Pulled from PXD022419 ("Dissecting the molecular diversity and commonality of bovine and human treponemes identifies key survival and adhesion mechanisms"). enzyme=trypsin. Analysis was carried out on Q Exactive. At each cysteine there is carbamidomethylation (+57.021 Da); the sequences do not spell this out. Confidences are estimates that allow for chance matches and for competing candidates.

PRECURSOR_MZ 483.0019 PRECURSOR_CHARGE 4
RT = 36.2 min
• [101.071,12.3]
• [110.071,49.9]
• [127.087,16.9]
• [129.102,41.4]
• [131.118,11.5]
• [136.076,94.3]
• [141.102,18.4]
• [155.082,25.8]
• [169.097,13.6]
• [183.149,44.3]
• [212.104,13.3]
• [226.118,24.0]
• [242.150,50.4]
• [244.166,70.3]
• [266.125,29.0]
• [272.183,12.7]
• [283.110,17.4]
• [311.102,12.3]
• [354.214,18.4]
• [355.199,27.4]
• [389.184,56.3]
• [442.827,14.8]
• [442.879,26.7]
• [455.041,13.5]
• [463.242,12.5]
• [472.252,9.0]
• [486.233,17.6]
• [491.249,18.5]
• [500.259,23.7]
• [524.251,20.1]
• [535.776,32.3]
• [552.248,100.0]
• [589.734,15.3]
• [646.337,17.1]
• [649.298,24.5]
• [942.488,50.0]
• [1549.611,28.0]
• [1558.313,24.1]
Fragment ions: {"b4": 552.248, "immonium Y": 136.076, "y2": 244.166, "b3": 389.184, "b2": 242.150, "y9": 942.488, "immonium H": 110.071, "y1-H2O": 129.102, "y11^2": 535.776, "int. HQ": 266.125, "y3-NH3": 355.199, "int. GP": 155.082, "b5": 649.298, "int. QP": 226.118, "y10^2": 500.259, "a4": 524.251, "y3-H2O": 354.214, "int. PA-CO": 141.102, "y5": 646.337, "int. GP-CO": 127.087, "int. PA": 169.097, "immonium Q": 101.071}
Potential peptides:
1. LQM[+15.9949]YPPLAGPAGAHHQPK | 99%
PTMs: oxidation on M3 | Chemical formula: C87H133N25O23S | Bond coverage: 9 of 17 | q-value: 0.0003 | Source protein: Extracellular solute-binding protein (HMPREF9195_01649, A0AA87TEN7) | Residues whose order the peaks leave open: L1-Q2, P6-L7, P10-A13, H14-Q16, P17-K18